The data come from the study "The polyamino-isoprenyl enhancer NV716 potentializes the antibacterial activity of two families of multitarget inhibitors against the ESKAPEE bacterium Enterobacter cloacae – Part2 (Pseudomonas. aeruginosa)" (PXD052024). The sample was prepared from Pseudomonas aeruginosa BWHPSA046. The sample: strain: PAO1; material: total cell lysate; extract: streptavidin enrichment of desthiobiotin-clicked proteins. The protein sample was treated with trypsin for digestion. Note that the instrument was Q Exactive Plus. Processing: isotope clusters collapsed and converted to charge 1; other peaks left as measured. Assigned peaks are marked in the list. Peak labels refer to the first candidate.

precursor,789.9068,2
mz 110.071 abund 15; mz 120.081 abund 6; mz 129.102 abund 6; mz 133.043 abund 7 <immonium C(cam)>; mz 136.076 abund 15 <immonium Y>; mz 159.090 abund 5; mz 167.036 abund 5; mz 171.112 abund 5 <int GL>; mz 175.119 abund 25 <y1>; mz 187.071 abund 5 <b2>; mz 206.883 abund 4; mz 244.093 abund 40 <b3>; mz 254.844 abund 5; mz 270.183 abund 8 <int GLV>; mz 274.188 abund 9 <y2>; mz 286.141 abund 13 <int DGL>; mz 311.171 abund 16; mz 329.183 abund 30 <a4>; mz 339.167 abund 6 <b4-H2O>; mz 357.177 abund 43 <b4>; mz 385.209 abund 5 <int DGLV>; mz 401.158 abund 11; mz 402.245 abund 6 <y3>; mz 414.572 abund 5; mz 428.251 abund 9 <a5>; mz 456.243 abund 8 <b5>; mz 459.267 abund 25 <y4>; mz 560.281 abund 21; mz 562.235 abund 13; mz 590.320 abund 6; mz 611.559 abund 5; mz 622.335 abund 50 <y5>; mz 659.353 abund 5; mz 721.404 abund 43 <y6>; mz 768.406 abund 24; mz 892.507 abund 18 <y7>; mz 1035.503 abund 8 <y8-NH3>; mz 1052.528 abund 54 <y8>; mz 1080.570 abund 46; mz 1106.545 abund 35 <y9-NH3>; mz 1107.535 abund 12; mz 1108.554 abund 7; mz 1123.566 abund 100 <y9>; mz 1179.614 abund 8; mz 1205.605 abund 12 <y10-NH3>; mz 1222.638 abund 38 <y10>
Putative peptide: ADGLVAC(cam)K(carb)VYGQVR
Confidence: probable
Modifications: carbamidomethylation on C7 and carbamylation on K8; Elemental formula: C67H111N21O21S; Calculated monoisotopic mass: 1577.7984 Da; Precursor mass error: +0.4 ppm; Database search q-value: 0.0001; Residues whose order the peaks leave open: A1-D2